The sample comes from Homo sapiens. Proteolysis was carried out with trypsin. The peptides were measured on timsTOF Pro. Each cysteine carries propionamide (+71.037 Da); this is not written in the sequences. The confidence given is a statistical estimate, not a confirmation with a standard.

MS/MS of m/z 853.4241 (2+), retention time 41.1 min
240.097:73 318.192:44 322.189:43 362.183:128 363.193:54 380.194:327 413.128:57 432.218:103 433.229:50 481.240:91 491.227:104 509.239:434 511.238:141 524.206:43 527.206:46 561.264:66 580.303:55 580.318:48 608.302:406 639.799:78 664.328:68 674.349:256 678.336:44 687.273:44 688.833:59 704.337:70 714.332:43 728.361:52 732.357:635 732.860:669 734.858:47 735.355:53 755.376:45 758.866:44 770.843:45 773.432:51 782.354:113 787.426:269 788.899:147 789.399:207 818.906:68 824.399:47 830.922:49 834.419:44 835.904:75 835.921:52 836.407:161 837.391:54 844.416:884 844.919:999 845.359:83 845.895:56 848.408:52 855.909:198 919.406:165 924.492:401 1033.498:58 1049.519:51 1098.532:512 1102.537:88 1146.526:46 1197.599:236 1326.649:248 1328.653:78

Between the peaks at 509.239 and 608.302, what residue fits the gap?
Difference 99.063, in line with valine (V) (residue mass 99.068).

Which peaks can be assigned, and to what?
844.919 parent-17^2+; 844.416 parent-18^2+; 732.860 y11^2+ M+1; 732.357 y11^2+; 1098.532 y8; 509.239 b4; 608.302 b5; 924.492 y7; 380.194 b3; 787.426 y6; 674.349 y5; 1326.649 y10; 1197.599 y9; 789.399 y12^2+ M+1; 919.406 b7; 788.899 y12^2+; 362.183 b3-18; 782.354 b6; 491.227 b4-18; 432.218 y3; 481.240 a4; 561.264 y4

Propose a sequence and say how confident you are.
ELHEVCHLLEQER
Match probability: 99%

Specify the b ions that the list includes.
b3, b4, b5, b6 and b7.

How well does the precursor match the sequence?
The theoretical value, m/z 853.4200, yields a relative error of +4.9 ppm.

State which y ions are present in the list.
y3, y4, y5, y6, y7, y8, y9, y10, y11 and y12.

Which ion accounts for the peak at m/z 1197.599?
The peak at m/z 1197.599 is assigned to y9, which represents the last 9 residues (VCHLLEQER), charge 1+.